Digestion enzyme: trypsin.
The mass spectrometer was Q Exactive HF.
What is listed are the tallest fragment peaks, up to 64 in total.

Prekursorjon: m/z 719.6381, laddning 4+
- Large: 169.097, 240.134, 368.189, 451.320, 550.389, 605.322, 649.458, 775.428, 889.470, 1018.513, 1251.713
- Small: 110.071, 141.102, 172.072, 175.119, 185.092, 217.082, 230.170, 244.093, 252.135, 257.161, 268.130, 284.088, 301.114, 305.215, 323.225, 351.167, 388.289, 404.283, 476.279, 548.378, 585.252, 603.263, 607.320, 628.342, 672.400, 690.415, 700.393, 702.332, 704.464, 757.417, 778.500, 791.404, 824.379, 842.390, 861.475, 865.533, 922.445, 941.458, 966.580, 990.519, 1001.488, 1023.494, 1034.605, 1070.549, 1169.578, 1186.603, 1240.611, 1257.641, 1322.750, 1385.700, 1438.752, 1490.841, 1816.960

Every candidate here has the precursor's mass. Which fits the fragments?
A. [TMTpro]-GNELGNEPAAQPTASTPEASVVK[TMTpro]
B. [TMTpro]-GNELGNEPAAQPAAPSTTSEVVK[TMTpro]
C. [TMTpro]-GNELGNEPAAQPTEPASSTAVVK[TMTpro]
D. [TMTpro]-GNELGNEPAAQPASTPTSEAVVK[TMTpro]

B, that is, [TMTpro]-GNELGNEPAAQPAAPSTTSEVVK[TMTpro].

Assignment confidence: secure
Assignments: 451.320 (y1), 550.389 (y2), 649.458 (y3), 778.500 (y4), 865.533 (y5), 966.580 (y6), 1251.713 (y9), 1322.750 (y10), 1490.841 (y12), 476.279 (b2), 605.322 (b3), 775.428 (b5), 889.470 (b6), 1018.513 (b7), 1186.603 (b9), 1257.641 (b10), 1385.700 (b11), 700.393 (b4-H2O), 757.417 (b5-H2O), 1001.488 (b7-NH3), 1169.578 (b9-NH3), 1240.611 (b10-NH3), 861.475 (a6), 990.519 (a7), 141.102 (PA-CO internal), 169.097 (PA internal), 172.072 (GN internal), 185.092 (PS internal), 217.082 (SE internal), 240.134 (PAA internal), 244.093 (NE internal), 301.114 (GNE internal), 603.263 (PSTTSE internal), 305.215 (intact tag)